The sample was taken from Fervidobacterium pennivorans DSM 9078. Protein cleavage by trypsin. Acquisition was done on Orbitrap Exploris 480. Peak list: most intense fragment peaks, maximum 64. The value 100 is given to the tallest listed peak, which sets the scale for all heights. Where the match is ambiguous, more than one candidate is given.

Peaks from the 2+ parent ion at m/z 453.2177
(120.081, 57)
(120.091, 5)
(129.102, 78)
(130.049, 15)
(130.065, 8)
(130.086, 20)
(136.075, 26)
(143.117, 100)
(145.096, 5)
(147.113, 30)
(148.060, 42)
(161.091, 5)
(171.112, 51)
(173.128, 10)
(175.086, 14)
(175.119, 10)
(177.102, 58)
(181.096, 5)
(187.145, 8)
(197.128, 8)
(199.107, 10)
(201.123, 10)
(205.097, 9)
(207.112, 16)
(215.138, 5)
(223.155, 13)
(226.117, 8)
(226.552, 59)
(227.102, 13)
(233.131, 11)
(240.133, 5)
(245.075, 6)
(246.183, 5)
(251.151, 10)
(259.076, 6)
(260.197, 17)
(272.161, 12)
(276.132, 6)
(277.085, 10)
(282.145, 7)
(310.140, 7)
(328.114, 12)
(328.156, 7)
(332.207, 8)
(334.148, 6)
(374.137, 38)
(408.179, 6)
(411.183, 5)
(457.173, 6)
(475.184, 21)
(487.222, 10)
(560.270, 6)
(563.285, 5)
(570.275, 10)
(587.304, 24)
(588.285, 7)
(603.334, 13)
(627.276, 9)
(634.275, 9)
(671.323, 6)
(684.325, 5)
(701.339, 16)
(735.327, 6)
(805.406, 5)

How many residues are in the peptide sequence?
Length: 8 residues.

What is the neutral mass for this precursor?
The expression (m/z − 1.00728) × 2 evaluates to 904.421 Da.

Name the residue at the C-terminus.
Glutamate (E)

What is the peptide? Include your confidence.
AVTPEM[Oxidation]IE
Reliability: 95%

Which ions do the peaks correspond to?
y1+ (148.060), y3+ (408.179), y5+ (634.275), y6+ (735.327), b2+ (171.112), b3+ (272.161), y1-H2O+ (130.049), y5-CH4SO+ (570.275), y6-CH4SO+ (671.323), b6-H2O+ (627.276), a2+ (143.117), PEM[Oxidation] internal (374.137), TPEM[Oxidation] internal (475.184), PEM[Oxidation]I internal (487.222)

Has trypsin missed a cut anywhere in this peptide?
No.

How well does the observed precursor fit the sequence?
Calculated m/z 453.2179 implies an error of -0.4 ppm.